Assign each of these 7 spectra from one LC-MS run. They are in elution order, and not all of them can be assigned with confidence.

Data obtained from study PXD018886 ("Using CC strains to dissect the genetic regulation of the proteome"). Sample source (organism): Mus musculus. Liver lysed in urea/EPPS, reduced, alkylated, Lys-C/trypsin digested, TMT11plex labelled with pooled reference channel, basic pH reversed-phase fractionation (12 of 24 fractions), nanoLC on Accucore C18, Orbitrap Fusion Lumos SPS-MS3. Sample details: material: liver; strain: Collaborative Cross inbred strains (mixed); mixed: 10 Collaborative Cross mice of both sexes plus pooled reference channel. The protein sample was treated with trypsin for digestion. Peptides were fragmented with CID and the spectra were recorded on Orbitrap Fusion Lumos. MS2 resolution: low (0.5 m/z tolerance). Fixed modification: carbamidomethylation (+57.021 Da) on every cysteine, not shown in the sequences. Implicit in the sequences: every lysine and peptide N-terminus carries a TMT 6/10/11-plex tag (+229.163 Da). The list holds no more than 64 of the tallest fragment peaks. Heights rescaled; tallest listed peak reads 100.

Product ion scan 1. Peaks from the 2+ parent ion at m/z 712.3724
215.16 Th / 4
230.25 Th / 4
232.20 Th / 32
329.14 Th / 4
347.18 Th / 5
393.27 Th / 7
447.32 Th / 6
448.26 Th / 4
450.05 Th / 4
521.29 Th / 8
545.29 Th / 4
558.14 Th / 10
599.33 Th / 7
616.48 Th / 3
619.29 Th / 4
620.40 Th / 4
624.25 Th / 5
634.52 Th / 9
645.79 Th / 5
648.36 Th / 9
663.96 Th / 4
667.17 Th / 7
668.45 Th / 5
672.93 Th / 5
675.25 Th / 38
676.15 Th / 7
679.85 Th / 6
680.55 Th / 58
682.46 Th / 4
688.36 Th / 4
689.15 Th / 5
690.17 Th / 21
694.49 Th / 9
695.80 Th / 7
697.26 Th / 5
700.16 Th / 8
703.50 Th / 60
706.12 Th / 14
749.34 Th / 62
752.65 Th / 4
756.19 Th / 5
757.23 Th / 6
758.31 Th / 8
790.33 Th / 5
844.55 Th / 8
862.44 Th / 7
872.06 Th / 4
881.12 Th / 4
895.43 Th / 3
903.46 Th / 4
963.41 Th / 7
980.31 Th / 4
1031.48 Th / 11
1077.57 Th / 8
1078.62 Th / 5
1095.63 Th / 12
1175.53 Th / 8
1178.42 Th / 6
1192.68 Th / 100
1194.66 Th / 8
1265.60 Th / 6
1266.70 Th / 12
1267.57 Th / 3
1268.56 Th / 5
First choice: YGALDLTNN(deam)GR (0.99)
Theoretical neutral mass: 1422.7306 Da
Error: -0.2 ppm
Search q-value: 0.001
Assigned peaks: 215.16 [y2-NH3] | 232.20 [y2] | 347.18 [y3] | 393.27 [b1] | 521.29 [b3] | 545.29 [y5-NH3] | 616.48 [b4-H2O] | 634.52 [b4] | 675.25 [y6] | 676.15 [y6 13C] | 703.50 [precursor-H2O 2+] | 749.34 [b5] | 790.33 [y7] | 844.55 [b6-H2O] | 862.44 [b6] | 903.46 [y8] | 963.41 [b7] | 1031.48 [y10] | 1077.57 [b8] | 1078.62 [b8 13C] | 1175.53 [b9-NH3] | 1192.68 [b9]

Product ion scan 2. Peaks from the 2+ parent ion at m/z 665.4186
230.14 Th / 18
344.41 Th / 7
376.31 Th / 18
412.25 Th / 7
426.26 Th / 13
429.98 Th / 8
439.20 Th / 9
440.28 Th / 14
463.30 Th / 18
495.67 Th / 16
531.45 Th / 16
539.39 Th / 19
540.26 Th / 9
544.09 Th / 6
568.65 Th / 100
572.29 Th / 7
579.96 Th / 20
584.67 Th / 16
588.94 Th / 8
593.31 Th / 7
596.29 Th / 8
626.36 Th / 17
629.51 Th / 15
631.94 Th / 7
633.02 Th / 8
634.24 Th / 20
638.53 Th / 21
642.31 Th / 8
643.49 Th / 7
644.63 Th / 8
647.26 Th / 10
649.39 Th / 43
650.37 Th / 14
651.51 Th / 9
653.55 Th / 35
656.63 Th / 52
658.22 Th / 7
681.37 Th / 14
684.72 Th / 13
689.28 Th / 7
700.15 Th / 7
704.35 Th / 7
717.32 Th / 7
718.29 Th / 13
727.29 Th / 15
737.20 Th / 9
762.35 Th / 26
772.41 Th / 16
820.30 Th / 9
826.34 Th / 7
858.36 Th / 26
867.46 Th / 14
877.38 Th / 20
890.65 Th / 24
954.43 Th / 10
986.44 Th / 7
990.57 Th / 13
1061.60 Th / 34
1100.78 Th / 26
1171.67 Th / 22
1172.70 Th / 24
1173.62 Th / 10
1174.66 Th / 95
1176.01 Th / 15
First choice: PLQLWSK (0.95)
Theoretical neutral mass: 1328.8222 Da
Error: +0.3 ppm
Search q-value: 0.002
Assigned peaks: 376.31 [y1] | 412.25 [a2] | 440.28 [b2] | 463.30 [y2] | 568.65 [b3] | 649.39 [y3] | 650.37 [y3 13C] | 656.63 [precursor-H2O 2+] | 681.37 [b4] | 762.35 [y4] | 867.46 [b5] | 890.65 [y5] | 954.43 [b6]

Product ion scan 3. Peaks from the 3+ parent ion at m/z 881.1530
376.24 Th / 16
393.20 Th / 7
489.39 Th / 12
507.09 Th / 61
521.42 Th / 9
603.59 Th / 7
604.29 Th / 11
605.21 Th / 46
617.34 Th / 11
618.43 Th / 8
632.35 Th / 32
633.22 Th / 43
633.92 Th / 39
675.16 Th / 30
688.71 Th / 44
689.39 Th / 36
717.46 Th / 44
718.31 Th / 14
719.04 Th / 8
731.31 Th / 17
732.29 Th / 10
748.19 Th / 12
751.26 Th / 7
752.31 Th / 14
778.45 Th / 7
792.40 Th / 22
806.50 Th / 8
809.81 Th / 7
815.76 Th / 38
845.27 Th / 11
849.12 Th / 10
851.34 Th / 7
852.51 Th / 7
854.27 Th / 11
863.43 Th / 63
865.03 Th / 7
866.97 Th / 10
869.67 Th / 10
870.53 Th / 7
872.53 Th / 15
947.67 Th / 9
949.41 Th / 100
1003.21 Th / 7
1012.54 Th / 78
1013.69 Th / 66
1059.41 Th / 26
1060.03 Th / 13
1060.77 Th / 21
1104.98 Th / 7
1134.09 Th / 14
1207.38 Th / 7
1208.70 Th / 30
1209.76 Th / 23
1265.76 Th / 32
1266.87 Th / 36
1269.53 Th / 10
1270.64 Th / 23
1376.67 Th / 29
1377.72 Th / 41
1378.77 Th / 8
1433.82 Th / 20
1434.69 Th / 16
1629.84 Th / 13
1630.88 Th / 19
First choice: VSGCDPTIM(ox)GIGPVPAINGALK (0.99)
Theoretical neutral mass: 2640.4385 Da
Error: -0.5 ppm
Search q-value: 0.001
Assigned peaks: 376.24 [y1] | 489.39 [y2] | 507.09 [y8 2+] | 617.34 [y4] | 632.35 [b10 2+] | 633.22 [b4] | 688.71 [b11 2+] | 717.46 [b12 2+] | 731.31 [y5 or b5-NH3] | 748.19 [b5] | 792.40 [y14 2+] | 806.50 [b14-H2O 2+] | 815.76 [b14 2+] | 845.27 [b6] | 947.67 [y17 2+] | 1012.54 [y8] | 1059.41 [b8] | 1134.09 [b21 2+] | 1208.70 [y10] | 1209.76 [y10 13C] | 1265.76 [y11] | 1376.67 [b11] | 1629.84 [b14]

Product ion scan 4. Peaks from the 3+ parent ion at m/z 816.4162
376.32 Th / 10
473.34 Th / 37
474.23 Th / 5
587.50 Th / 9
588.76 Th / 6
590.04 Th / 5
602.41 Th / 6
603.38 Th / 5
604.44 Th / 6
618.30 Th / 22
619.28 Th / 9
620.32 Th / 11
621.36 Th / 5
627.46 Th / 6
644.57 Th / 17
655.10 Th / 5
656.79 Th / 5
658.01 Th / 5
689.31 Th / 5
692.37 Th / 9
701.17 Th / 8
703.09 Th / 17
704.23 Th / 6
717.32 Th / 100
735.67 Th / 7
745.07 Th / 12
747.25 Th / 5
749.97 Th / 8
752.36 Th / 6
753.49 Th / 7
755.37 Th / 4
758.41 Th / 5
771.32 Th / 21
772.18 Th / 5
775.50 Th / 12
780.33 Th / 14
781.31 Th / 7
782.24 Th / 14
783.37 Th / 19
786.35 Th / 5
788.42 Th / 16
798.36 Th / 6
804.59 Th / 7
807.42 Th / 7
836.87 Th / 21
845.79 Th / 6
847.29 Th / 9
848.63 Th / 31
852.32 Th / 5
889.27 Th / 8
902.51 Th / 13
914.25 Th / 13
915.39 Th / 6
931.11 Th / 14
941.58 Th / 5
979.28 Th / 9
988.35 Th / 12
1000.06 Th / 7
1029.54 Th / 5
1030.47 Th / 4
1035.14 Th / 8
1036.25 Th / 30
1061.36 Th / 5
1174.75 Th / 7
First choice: YFDSFGDLS(-h2o)SASAIMGNPK (0.25) / YFDSFGDLSS(-h2o)ASAIMGNPK (0.25) / YFDS(-h2o)FGDLSSASAIMGNPK (0.15) / YFD(-h2o)SFGDLSSASAIMGNPK (0.10) / anything else (0.25)
Assigned peaks, taking the likeliest candidate: 376.32 [y1] | 473.34 [y2] | 474.23 [y2 13C] | 587.50 [y3] | 644.57 [y4] | 692.37 [b11-H2O 2+] | 745.07 [b12 2+] | 758.41 [y5-NH3] | 775.50 [y5] | 780.33 [b13 2+ or y14 2+] | 836.87 [b14 2+] | 902.51 [b15 2+] | 931.11 [b16 2+] | 941.58 [y7-H2O] | 979.28 [b17-H2O 2+] | 988.35 [b17 2+] | 1036.25 [b18 2+] | 1174.75 [b8]

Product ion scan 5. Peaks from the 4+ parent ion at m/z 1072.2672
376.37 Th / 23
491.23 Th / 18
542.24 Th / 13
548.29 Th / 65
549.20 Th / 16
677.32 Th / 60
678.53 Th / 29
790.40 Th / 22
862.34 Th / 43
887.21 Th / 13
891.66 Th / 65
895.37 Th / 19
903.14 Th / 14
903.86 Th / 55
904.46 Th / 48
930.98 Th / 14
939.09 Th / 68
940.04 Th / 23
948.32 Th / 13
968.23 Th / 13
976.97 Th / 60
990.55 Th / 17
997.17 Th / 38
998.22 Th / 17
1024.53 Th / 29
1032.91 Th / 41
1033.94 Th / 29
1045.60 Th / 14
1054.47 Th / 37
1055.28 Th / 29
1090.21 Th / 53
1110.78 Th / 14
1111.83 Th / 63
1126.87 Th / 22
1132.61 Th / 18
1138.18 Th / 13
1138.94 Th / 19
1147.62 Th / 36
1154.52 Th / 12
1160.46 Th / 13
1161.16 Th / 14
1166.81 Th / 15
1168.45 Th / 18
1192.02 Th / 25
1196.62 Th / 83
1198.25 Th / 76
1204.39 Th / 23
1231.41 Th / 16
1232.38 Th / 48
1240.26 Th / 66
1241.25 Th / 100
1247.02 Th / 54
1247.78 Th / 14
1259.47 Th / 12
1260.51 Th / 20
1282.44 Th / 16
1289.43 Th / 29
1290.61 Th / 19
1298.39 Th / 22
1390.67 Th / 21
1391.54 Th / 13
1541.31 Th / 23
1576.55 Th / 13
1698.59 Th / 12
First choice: QAIDDDCN(deam)QTGQM(ox)TAGLLDWPQGTFASQVTLEGDK (0.40) / QAIDDDCNQTGQM(ox)TAGLLDWPQGTFASQVTLEGDK selected as M+1 (0.20) / QAIDDDCNQ(deam)TGQM(ox)TAGLLDWPQGTFASQVTLEGDK (0.20) / QAIDDDCNQTGQ(deam)M(ox)TAGLLDWPQGTFASQVTLEGDK (0.10)
Assigned peaks, taking the likeliest candidate: 376.37 [y1] | 491.23 [y2] | 542.24 [b3] | 548.29 [y3] | 549.20 [y3 13C] | 677.32 [y4] | 790.40 [y5] | 887.21 [b6] | 891.66 [y6] | 990.55 [y7] | 997.17 [y16 2+] | 1024.53 [b17-H2O 2+] | 1045.60 [y17-H2O 2+] | 1054.47 [y17 2+] | 1090.21 [b18 2+] | 1147.62 [b19 2+] | 1196.62 [y20 2+] | 1240.26 [b20 2+] | 1282.44 [y22 2+] | 1289.43 [b21 2+] | 1541.31 [b26 2+] | 1576.55 [b12] | 1698.59 [b29 2+]

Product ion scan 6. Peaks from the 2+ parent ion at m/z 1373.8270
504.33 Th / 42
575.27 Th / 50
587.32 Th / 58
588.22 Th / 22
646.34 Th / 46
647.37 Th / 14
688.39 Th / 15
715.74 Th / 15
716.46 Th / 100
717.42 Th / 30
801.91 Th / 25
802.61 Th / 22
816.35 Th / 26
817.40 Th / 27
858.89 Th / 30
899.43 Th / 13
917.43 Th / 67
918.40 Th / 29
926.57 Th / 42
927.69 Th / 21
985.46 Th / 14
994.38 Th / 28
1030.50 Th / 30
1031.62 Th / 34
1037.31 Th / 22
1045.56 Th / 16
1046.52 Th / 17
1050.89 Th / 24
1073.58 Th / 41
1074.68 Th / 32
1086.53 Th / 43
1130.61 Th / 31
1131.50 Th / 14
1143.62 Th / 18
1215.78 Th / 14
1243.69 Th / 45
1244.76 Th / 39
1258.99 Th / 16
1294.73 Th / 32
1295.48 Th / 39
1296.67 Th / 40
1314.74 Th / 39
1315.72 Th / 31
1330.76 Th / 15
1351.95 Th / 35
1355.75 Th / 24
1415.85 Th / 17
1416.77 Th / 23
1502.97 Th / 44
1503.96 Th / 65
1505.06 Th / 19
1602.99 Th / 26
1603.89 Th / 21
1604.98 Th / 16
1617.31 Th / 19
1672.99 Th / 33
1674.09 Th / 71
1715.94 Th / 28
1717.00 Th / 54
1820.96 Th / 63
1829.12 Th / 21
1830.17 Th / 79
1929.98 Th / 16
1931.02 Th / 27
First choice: KEPLFGISTGN(deam)IITGLAAGAK (0.70) / KEPLFGISTGNIITGLAAGAK selected as M+1 (0.25)
Assigned peaks, taking the likeliest candidate: 504.33 [y3] | 575.27 [y4] | 587.32 [b1] | 588.22 [b1 13C] | 646.34 [y5] | 647.37 [y5 13C] | 688.39 [a2] | 716.46 [b2] | 717.42 [b2 13C] | 802.61 [b11 2+] | 816.35 [y7] | 899.43 [y8-H2O] | 917.43 [y8] | 918.40 [y8 13C] | 926.57 [b4] | 927.69 [b4 13C] | 1030.50 [y9] | 1045.56 [a5] | 1073.58 [b5] | 1074.68 [b5 13C] | 1130.61 [b6] | 1131.50 [b6 13C] | 1143.62 [y10] | 1215.78 [a7] | 1243.69 [b7] | 1244.76 [b7 13C] | 1315.72 [y12] | 1330.76 [b8] | 1416.77 [y13] | 1503.96 [y14] | 1505.06 [y14 13C] | 1603.89 [b11] | 1604.98 [b11 13C] | 1674.09 [y16] | 1717.00 [b12] | 1820.96 [y17] | 1830.17 [b13] | 1931.02 [b14]

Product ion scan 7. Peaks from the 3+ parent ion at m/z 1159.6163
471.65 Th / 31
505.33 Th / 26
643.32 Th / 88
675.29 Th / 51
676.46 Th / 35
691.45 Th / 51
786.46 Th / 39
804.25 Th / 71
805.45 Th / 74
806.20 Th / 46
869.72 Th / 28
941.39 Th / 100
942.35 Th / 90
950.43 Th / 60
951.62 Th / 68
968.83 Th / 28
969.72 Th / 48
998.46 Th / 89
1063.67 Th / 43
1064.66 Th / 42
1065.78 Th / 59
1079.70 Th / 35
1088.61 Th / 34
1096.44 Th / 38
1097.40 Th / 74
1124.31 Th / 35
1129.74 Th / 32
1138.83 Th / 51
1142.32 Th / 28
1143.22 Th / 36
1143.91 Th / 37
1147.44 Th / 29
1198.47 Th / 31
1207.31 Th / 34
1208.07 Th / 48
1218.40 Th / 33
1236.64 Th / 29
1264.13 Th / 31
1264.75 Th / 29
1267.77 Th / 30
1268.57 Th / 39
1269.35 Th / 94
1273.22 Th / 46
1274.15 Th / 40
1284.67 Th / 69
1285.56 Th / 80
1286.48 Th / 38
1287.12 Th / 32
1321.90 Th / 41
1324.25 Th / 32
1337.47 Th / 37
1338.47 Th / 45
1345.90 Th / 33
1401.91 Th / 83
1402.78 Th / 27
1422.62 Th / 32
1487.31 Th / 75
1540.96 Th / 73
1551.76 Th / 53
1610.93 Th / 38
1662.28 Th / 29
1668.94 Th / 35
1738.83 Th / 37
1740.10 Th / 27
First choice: EFANIHPFVPLDQAQ(deam)GYQQLFQGLEK (0.25) / EFAN(deam)IHPFVPLDQAQGYQQLFQGLEK (0.25) / EFANIHPFVPLDQAQGYQQ(deam)LFQGLEK (0.10) / EFANIHPFVPLDQAQGYQQLFQ(deam)GLEK (0.10) / anything else (0.30)
Assigned peaks, taking the likeliest candidate: 505.33 [y2] | 675.29 [y4] | 691.45 [b10 2+ or b4] | 804.25 [b5] | 805.45 [b12 2+] | 869.72 [b13 2+] | 941.39 [b6] | 950.43 [y6] | 969.72 [b15 2+] | 998.46 [b16 2+] | 1063.67 [y7] | 1079.70 [b17 2+] | 1097.40 [y17 2+] | 1143.91 [b18 2+] | 1208.07 [b19 2+] | 1264.13 [b20 2+] | 1268.57 [y20 2+] | 1284.67 [b9] | 1337.47 [y21 2+ or b21 2+] | 1401.91 [b22 2+] | 1551.76 [b25 2+] | 1668.94 [y12] | 1740.10 [y13]